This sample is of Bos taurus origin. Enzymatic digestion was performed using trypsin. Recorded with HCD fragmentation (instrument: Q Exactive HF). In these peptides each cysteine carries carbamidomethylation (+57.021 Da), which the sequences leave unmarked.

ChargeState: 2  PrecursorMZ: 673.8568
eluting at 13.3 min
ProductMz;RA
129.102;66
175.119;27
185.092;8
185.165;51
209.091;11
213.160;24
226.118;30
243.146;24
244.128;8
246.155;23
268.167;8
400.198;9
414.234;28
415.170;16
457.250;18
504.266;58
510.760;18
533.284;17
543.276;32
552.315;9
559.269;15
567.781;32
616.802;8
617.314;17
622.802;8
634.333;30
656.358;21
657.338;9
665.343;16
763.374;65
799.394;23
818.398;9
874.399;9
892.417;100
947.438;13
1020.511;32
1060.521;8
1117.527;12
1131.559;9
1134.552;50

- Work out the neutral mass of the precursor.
  In daltons, 1345.699, from (m/z − 1.00728) × 2.

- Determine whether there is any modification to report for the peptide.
  The answer is no.

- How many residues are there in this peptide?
  The peptide has 12 residues.

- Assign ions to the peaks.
  y1: 175.12
y5: 533.28
y6: 634.33
y7: 763.37
y8: 892.42
y9: 1020.51
y9++: 510.76
y10: 1134.55
y10++: 567.78
y11++: 617.31
b2: 213.16
y8-H2O: 874.40
y10-NH3: 1117.53
y10-NH3++: 559.27
a2: 185.17
parent-NH3++: 665.34
internal NK: 243.15

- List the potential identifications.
  LVNKEETGVAMR
Confidence: almost certain
Lower-ranked matches: none in contention

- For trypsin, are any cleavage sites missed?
  The enzyme failed to cut after K4, giving a count of 1.